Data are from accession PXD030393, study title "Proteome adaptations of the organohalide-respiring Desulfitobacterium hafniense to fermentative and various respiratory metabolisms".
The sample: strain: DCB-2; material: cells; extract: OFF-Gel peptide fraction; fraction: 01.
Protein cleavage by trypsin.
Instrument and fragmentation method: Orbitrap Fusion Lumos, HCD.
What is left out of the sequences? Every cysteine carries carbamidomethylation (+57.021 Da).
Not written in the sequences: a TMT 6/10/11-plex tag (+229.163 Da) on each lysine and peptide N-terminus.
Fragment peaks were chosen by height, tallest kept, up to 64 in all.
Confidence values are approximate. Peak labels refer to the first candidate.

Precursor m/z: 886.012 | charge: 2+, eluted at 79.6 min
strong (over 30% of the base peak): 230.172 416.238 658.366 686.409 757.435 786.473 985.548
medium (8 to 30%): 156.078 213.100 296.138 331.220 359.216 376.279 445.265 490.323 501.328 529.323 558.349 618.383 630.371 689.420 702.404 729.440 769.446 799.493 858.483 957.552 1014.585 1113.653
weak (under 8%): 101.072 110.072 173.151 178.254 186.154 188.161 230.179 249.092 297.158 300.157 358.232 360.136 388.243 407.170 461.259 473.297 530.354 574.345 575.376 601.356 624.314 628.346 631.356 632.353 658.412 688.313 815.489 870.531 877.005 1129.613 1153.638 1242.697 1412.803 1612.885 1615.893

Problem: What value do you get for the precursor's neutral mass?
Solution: 1770.009 Da [(m/z − 1.00728) × 2].

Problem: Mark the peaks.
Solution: 376.28 = y1 +K; 490.32 = y2 +N; 618.38 = y3 +Q; 689.42 = y4 +A; 786.47 = y5 +P; 1014.59 = y7 +EV; 1113.65 = y8 +V; 1242.70 = y9 +E; 1412.80 = y11 +GI; 359.22 = b1 +E; 416.24 = b2 +G; 529.32 = b3 +I; 658.37 = b4 +E; 757.44 = b5 +V; 985.55 = b7 +EV; 1153.64 = b9 +PA; 473.30 = y2-NH3; 601.36 = y3-NH3; 769.45 = y5-NH3; 331.22 = a1; 388.24 = a2; 501.33 = a3; 630.37 = a4; 729.44 = a5; 957.55 = a7; 877.01 = prec-H2O^2+; 297.16 = internal PAQ; 300.16 = internal GIE; 101.07 = immonium Q; 230.17 = tag ion

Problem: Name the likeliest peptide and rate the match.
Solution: {"EGIEVEVPAQNK": "near certain"}